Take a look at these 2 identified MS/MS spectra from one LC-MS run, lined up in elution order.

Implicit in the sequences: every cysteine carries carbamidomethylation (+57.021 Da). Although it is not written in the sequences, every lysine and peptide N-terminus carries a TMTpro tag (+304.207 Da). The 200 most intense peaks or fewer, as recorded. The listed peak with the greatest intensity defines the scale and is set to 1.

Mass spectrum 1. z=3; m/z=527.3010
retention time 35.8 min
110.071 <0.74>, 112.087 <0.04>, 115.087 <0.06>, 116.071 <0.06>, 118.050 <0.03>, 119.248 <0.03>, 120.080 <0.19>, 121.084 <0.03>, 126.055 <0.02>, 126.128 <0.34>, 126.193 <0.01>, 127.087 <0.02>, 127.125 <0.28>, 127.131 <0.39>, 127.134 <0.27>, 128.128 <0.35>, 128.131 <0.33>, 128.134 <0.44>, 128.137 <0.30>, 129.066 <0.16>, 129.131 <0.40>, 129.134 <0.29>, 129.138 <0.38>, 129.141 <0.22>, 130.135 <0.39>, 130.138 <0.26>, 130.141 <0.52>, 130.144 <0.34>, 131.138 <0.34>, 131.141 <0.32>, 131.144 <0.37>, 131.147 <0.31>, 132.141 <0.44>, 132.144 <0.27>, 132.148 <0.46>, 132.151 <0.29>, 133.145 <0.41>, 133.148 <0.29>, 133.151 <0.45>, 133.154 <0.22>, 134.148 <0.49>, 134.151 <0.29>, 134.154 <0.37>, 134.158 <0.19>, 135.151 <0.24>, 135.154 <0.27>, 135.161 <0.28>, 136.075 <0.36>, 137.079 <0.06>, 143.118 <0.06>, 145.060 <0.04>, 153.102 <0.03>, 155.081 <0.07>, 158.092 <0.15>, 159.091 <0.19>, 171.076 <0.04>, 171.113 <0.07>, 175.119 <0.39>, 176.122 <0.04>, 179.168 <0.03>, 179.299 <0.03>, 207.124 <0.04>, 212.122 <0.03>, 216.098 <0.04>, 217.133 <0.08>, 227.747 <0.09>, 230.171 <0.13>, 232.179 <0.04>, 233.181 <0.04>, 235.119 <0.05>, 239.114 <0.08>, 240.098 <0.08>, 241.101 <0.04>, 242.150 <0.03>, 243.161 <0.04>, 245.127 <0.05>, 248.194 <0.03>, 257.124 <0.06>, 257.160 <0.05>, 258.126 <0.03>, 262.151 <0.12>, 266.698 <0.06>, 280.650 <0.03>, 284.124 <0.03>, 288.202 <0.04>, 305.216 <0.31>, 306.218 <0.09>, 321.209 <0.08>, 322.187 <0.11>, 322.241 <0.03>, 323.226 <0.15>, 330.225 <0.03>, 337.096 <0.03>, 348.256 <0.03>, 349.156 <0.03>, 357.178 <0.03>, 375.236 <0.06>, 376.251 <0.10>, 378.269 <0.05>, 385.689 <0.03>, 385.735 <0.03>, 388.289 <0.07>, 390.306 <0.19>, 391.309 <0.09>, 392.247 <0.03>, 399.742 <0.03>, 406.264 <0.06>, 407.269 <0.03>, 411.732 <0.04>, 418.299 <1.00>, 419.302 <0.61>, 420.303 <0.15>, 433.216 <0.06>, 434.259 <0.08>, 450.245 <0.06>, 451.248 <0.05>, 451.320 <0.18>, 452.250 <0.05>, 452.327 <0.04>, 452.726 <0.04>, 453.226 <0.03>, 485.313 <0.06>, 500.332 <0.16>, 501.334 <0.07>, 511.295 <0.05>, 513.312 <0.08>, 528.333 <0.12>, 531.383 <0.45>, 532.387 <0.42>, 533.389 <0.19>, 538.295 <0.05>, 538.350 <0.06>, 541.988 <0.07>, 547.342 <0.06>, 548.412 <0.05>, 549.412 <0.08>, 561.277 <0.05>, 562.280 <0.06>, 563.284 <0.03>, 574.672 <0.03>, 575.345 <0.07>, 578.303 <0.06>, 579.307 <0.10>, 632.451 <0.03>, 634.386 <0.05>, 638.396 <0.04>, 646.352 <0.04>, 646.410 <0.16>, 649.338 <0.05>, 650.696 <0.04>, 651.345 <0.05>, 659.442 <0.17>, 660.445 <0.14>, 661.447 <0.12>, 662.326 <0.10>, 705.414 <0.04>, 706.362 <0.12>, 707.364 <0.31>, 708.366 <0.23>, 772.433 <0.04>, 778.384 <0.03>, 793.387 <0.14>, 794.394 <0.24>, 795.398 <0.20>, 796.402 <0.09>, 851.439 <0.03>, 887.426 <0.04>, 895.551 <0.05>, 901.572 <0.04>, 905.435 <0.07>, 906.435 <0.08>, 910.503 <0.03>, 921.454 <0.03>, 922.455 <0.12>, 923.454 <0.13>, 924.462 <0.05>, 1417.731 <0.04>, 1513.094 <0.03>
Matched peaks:
- 175.119: y(1)
- 322.187: y(2)
- 450.245: y(3)
- 578.303: y(4)
- 649.338: y(5)
- 706.362: y(6)
- 793.387: y(7)
- 921.454: y(8)
- 418.299: b(1)
- 531.383: b(2)
- 659.442: b(3)
- 158.092: y(1)-NH3
- 433.216: y(3)-NH3
- 561.277: y(4)-NH3
- 390.306: a(1)
- 216.098: int(SGA)
- 257.124: int(GAQ)
- 112.087: R-NH3 immonium
- 120.080: F immonium
- 305.216: whole tag
- 126.128: tag reporter
- 127.125: tag reporter
- 127.131: tag reporter
- 127.134: tag reporter
- 128.128: tag reporter
- 128.131: tag reporter
- 128.134: tag reporter
- 128.137: tag reporter
- 129.131: tag reporter
- 129.134: tag reporter
- 129.138: tag reporter
- 129.141: tag reporter
- 130.135: tag reporter
- 130.138: tag reporter
- 130.141: tag reporter
- 130.144: tag reporter
- 131.138: tag reporter
- 131.141: tag reporter
- 131.144: tag reporter
- 131.147: tag reporter
- 132.141: tag reporter
- 132.144: tag reporter
- 132.148: tag reporter
- 132.151: tag reporter
- 133.145: tag reporter
- 133.148: tag reporter
- 133.151: tag reporter
- 133.154: tag reporter
- 134.148: tag reporter
- 134.151: tag reporter
- 134.154: tag reporter
- 134.158: tag reporter
- 135.151: tag reporter
- 135.154: tag reporter
- 135.161: tag reporter
- 121.084: F immonium iso1
- 176.122: y(1) iso1
- 306.218: whole tag iso1
- 391.309: a(1) iso1
- 419.302: b(1) iso1
- 420.303: b(1) iso2
- 660.445: b(3) iso1
- 661.447: b(3) iso2
Possible sequences:
1. LLQQSGAQQFR	99%

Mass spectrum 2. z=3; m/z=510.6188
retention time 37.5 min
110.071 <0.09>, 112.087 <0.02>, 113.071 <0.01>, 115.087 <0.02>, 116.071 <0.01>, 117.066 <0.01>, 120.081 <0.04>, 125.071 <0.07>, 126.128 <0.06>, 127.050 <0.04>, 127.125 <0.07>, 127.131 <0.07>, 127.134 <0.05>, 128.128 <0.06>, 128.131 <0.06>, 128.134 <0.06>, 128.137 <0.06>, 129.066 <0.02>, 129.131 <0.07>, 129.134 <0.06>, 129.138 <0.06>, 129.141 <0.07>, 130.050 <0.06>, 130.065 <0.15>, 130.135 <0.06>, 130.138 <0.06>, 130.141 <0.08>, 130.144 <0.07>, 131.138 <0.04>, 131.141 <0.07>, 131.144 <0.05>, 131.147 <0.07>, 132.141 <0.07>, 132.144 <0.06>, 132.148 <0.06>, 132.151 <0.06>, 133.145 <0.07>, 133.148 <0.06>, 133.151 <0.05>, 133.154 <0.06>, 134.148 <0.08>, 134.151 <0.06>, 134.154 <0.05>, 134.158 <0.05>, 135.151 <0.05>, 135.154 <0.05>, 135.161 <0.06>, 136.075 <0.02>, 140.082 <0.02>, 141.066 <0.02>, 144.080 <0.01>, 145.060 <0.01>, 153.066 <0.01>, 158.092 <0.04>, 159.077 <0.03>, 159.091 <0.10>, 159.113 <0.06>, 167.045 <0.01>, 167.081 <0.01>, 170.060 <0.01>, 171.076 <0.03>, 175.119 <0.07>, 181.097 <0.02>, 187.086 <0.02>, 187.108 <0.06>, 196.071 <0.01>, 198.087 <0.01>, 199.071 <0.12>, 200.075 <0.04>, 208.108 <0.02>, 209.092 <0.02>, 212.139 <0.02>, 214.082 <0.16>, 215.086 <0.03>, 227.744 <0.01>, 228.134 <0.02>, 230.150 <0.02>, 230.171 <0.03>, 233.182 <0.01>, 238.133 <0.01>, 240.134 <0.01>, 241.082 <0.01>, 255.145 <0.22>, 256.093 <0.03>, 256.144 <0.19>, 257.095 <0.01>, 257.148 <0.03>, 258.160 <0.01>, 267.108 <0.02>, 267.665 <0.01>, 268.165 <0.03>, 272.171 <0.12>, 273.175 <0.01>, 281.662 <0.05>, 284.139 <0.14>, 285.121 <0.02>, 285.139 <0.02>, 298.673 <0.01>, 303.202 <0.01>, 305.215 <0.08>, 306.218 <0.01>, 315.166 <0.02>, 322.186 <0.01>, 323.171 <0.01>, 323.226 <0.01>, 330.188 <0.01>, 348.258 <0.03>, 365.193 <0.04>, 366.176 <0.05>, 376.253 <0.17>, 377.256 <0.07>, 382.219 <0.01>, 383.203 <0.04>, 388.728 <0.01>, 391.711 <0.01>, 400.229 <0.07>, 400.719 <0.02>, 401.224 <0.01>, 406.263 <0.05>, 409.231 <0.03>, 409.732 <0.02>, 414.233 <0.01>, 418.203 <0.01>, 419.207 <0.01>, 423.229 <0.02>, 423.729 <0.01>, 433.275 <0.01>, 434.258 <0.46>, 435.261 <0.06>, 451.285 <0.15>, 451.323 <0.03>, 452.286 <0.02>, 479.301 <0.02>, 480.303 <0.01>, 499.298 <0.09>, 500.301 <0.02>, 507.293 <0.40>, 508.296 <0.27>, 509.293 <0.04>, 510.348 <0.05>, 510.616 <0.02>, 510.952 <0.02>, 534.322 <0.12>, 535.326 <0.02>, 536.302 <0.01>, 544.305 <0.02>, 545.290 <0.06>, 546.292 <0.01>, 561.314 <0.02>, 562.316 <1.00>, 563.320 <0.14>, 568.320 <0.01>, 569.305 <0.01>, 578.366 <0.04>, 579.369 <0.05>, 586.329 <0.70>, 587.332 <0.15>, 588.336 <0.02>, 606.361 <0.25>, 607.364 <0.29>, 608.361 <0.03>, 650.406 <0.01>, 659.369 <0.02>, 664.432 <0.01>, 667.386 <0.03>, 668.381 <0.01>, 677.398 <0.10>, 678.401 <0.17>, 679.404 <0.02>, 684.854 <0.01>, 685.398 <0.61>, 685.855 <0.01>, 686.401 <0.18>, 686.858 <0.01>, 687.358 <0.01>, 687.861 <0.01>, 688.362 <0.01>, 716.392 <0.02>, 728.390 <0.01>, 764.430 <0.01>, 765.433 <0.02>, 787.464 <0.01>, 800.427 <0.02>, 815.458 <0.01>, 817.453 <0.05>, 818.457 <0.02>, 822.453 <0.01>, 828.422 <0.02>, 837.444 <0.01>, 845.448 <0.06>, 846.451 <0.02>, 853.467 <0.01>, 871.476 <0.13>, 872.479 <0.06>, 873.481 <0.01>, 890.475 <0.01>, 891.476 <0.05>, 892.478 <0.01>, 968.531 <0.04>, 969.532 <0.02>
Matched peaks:
- 175.119: y(1)
- 272.171: y(2)
- 400.229: y(3)
- 499.298: y(4)
- 586.329: y(5)
- 685.398: y(6)
- 871.476: y(7)
- 968.531: y(8)
- 434.258: b(1)
- 562.316: b(2)
- 659.369: b(3)
- 845.448: b(4)
- 158.092: y(1)-NH3
- 255.145: y(2)-NH3
- 382.219: y(3)-H2O
- 383.203: y(3)-NH3
- 568.320: y(5)-H2O
- 569.305: y(5)-NH3
- 667.386: y(6)-H2O
- 853.467: y(7)-H2O
- 544.305: b(2)-H2O
- 545.290: b(2)-NH3
- 828.422: b(4)-NH3
- 406.263: a(1)
- 534.322: a(2)
- 817.453: a(4)
- 510.616: precursor^3
- 159.113: int(VS-CO)
- 187.108: int(VS)
- 228.134: int(VQ)
- 256.144: int(PW-CO)
- 284.139: int(PW)
- 315.166: int(SVQ)
- 414.233: int(VSVQ)
- 112.087: R-NH3 immonium
- 159.091: W immonium
- 305.215: whole tag
- 126.128: tag reporter
- 127.125: tag reporter
- 127.131: tag reporter
- 127.134: tag reporter
- 128.128: tag reporter
- 128.131: tag reporter
- 128.134: tag reporter
- 128.137: tag reporter
- 129.131: tag reporter
- 129.134: tag reporter
- 129.138: tag reporter
- 129.141: tag reporter
- 130.135: tag reporter
- 130.138: tag reporter
- 130.141: tag reporter
- 130.144: tag reporter
- 131.138: tag reporter
- 131.141: tag reporter
- 131.144: tag reporter
- 131.147: tag reporter
- 132.141: tag reporter
- 132.144: tag reporter
- 132.148: tag reporter
- 132.151: tag reporter
- 133.145: tag reporter
- 133.148: tag reporter
- 133.151: tag reporter
- 133.154: tag reporter
- 134.148: tag reporter
- 134.151: tag reporter
- 134.154: tag reporter
- 134.158: tag reporter
- 135.151: tag reporter
- 135.154: tag reporter
- 135.161: tag reporter
- 257.148: int(PW-CO) iso1
- 273.175: y(2) iso1
- 285.139: int(PW) iso1
- 306.218: whole tag iso1
- 435.261: b(1) iso1
- 500.301: y(4) iso1
- 510.952: precursor^3 iso1
- 535.326: a(2) iso1
- 546.292: b(2)-NH3 iso1
- 563.320: b(2) iso1
- 587.332: y(5) iso1
- 588.336: y(5) iso2
- 686.401: y(6) iso1
- 818.457: a(4) iso1
- 846.451: b(4) iso1
- 872.479: y(7) iso1
- 873.481: y(7) iso2
- 969.532: y(8) iso1
Possible sequences:
1. EQPWVSVQPR	99%

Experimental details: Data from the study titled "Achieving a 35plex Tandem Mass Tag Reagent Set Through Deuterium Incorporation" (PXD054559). This one is from Homo sapiens. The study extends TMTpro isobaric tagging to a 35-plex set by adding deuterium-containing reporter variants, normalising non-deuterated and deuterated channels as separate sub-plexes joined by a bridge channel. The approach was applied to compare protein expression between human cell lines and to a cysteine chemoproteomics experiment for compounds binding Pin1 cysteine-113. Conditions of this sample: material: cells. Protease: trypsin. The fragmentation method was HCD.